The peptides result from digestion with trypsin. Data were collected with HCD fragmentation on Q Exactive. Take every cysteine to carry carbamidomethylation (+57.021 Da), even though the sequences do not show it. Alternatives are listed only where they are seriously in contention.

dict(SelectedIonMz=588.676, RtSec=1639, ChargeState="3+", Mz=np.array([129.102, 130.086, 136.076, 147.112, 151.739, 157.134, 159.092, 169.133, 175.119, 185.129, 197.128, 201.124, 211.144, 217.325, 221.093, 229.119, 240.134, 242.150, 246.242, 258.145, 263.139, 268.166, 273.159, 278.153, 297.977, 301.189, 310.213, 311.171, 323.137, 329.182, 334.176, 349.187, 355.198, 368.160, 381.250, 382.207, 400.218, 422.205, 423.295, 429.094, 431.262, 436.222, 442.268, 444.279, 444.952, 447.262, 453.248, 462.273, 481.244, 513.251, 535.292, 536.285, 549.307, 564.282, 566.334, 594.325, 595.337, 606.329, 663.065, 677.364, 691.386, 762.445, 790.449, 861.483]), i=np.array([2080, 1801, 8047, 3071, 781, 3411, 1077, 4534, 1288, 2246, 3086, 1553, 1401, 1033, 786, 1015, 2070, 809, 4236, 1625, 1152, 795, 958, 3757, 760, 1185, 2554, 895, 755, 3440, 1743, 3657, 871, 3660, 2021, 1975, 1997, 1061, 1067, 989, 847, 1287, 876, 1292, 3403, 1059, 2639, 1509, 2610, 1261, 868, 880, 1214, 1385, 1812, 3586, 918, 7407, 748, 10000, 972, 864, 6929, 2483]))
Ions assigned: 147.112 y1 +K; 278.153 y2 +M; 349.187 y3 +A; 462.273 y4 +L; 549.307 y5 +S; 606.329 y6 +G; 677.364 y7 +A; 861.483 y9 +AL; 368.160 b3 +FGY; 481.244 b4 +I; 594.325 b5 +L; 691.386 b6 +P; 790.449 b7 +V; 129.102 y1-H2O; 130.086 y1-NH3; 453.248 a4; 566.334 a5; 157.134 internal LA-CO; 169.133 internal PV-CO; 185.129 internal LA; 197.128 internal PV; 201.124 internal SL; 211.144 internal LP; 221.093 internal GY; 240.134 internal GSL-H2O; 242.150 internal LAG; 258.145 internal GSL; 310.213 internal LPV; 329.182 internal LAGS; 334.176 internal GYI; 381.250 internal PVLA; 423.295 internal ILPV; 447.262 internal GYIL; 136.076 immonium Y
Best match: FGYILPVLALAGSLAMK
ID confidence: 99%
PTMs: none
Chemical formula: C85H138N18O20S
Monoisotopic mass: 1763.0055 Da
Matched intensity: 73%
Bonds covered: 13 of 16
Neutral mass: 1763.006 Da
Stretches of unproven order: F1-Y3, A9-L10